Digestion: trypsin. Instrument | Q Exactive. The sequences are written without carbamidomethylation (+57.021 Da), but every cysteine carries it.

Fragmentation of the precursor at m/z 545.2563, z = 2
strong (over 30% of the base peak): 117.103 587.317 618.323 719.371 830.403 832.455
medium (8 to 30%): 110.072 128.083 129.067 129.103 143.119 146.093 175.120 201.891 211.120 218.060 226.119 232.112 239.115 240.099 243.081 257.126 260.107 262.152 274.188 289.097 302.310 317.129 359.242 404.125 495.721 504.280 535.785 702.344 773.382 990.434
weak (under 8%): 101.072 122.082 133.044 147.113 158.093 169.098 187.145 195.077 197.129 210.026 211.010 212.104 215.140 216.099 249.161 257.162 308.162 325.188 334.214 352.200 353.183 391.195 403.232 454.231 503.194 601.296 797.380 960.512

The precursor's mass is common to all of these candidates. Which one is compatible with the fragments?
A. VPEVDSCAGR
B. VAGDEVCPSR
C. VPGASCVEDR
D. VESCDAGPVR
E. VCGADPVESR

E

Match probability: 0.99
Fragment assignments:
175.12 y1 +R
262.15 y2 +S
391.20 y3 +E
587.32 y5 +PV
702.34 y6 +D
773.38 y7 +A
830.40 y8 +G
990.43 y9 +C
495.72 y9^2
260.11 b2 +VC
317.13 b3 +G
503.19 b5 +AD
158.09 y1-NH3
232.11 a2
289.10 int(CGA)
404.13 int(CGAD)
133.04 imm(C(cam))